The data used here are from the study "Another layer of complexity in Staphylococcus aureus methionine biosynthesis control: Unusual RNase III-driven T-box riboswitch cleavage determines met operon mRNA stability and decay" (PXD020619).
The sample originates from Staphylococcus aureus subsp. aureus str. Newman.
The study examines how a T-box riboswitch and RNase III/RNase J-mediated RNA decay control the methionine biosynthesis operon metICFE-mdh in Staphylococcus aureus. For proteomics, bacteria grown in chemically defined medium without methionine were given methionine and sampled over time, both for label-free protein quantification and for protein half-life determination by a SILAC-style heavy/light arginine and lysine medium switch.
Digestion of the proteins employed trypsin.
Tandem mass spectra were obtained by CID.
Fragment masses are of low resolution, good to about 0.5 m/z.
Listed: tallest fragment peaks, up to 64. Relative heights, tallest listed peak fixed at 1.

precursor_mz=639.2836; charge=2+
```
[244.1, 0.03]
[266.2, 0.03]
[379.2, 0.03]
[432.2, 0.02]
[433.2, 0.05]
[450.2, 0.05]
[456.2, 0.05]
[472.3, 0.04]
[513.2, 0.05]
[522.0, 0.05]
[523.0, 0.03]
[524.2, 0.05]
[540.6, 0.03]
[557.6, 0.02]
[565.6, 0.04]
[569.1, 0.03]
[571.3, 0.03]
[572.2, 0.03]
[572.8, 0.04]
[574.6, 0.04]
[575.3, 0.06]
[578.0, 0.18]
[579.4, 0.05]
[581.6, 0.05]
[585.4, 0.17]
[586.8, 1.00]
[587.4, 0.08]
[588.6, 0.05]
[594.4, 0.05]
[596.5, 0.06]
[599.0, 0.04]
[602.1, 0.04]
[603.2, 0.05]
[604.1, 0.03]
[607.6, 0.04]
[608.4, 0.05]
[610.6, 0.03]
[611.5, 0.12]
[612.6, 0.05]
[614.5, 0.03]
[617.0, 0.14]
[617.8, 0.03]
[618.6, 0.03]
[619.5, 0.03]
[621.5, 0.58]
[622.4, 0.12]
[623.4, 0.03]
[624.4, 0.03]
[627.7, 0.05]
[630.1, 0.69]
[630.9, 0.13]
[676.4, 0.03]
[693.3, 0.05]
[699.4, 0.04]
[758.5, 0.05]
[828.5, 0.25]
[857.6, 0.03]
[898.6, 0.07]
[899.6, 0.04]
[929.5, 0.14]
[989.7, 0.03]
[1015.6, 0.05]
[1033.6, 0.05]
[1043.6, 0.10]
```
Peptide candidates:
* [Carbamidomethyl]-REELGGETNES	70%
* something unlisted	30%
Peak identities:
586.8,b10²⁺
630.1,precursor-H2O²⁺
828.5,b7
578.0,b10-H2O²⁺
585.4,b4
929.5,b8
1043.6,b9
693.3,y7
450.2,y4
699.4,b6
472.3,b3
624.4,b5-H2O
676.4,y7-NH3
432.2,y4-H2O